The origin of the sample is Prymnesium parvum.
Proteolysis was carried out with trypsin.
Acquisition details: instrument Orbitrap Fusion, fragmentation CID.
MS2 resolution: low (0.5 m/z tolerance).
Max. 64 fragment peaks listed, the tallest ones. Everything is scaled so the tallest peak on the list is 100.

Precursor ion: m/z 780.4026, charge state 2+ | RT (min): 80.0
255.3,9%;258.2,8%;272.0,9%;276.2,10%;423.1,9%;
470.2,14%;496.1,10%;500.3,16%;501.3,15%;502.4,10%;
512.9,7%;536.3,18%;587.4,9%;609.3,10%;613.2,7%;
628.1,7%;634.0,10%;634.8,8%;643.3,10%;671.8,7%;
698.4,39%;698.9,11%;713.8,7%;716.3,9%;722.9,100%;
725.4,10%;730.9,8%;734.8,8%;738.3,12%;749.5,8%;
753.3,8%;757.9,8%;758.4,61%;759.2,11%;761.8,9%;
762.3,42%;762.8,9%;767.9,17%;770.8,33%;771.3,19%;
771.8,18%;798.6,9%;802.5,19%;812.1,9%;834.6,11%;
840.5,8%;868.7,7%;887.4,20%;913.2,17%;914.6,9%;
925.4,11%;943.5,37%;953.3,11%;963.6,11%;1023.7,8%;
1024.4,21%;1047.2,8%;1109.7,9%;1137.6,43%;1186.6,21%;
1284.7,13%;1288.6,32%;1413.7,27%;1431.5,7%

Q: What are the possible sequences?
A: DRPVEENLALFEK - very strong, 99%

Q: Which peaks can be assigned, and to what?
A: {"y2": 276.2, "y3": 423.1, "y4": 536.3, "y7": 834.6, "y8": 963.6, "y11": 1288.6, "y12++": 722.9, "b2": 272.0, "b7": 840.5, "b9": 1024.4, "b9++": 512.9, "b10": 1137.6, "b11": 1284.7, "b12": 1413.7, "y2-H2O": 258.2, "y12-H2O++": 713.8, "precursor-H2O++": 771.3}

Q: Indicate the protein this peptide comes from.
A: glutamine--tRNA ligase (AB1Y20_008785, A0AB34ITD5), residues 270 to 282.

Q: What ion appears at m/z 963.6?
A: That's y8 at m/z 963.6, in other words the last 8 residues (ENLALFEK), charge 1+.